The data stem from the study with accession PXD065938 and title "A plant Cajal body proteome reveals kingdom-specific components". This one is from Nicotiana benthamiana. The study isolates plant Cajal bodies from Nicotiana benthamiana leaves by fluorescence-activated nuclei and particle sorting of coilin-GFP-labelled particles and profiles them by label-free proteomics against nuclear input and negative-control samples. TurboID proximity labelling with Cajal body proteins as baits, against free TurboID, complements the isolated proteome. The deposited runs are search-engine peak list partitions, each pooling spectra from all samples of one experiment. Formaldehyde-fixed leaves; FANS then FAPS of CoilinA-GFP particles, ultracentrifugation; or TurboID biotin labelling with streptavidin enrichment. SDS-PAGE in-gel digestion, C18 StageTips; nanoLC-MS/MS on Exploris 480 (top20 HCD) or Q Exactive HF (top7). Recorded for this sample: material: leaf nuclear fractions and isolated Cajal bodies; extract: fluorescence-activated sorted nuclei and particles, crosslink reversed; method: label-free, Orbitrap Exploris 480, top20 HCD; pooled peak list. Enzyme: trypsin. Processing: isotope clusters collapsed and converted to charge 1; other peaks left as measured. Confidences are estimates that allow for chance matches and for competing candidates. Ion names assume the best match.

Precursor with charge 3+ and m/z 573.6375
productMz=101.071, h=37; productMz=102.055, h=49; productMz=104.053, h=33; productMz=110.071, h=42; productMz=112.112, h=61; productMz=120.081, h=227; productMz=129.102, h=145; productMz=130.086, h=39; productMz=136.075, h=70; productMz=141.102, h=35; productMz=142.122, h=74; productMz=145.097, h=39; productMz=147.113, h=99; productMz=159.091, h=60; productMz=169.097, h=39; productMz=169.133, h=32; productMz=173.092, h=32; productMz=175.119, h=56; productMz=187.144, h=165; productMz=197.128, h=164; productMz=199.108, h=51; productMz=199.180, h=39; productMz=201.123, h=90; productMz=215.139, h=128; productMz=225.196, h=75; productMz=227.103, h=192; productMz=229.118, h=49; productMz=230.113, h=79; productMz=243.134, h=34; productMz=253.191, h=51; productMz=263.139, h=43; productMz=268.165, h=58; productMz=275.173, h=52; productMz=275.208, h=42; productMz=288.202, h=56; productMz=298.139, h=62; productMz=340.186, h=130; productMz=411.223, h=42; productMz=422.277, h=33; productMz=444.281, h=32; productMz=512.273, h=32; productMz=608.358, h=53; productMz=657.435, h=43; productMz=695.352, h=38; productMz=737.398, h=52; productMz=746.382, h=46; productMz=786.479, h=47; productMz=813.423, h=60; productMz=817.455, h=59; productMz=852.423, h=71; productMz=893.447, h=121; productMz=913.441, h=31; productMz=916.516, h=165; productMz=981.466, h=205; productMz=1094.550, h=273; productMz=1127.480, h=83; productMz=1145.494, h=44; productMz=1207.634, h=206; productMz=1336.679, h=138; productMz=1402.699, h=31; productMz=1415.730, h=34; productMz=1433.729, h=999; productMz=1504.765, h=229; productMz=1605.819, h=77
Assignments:
- 147.113: y1 +K
- 275.208: y2 +K
- 422.277: y3 +F
- 608.358: y4 +W
- 737.398: y5 +E
- 852.423: y6 +D
- 981.466: y7 +E
- 1094.550: y8 +L
- 1207.634: y9 +I
- 1336.679: y10 +E
- 1433.729: y11 +P
- 1504.765: y12 +A
- 1605.819: y13 +T
- 215.139: b2 +IT
- 512.273: b5 +APE
- 129.102: y1-18
- 130.086: y1-17
- 1415.730: y11-18
- 197.128: b2-18
- 268.165: b3-18
- 187.144: a2
- 141.102: int(AP-28)
- 145.097: int(TA-28)
- 169.097: int(AP)
- 173.092: int(TA)
- 199.108: int(PE-28)
- 227.103: int(PE)
- 243.134: int(EI)
- 298.139: int(APE)
- 340.186: int(PEI)
- 411.223: int(APEI)
- 102.055: imm E
- 120.081: imm F
- 159.091: imm W
Potential peptides: {"ITAPEILEDEWFKK": "confident, 99%"}
Elemental formula: C81H123N17O24
Calculated monoisotopic mass: 1717.8927 Da
Neutral mass: 1717.891 Da
Order not fixed by the main ion series: none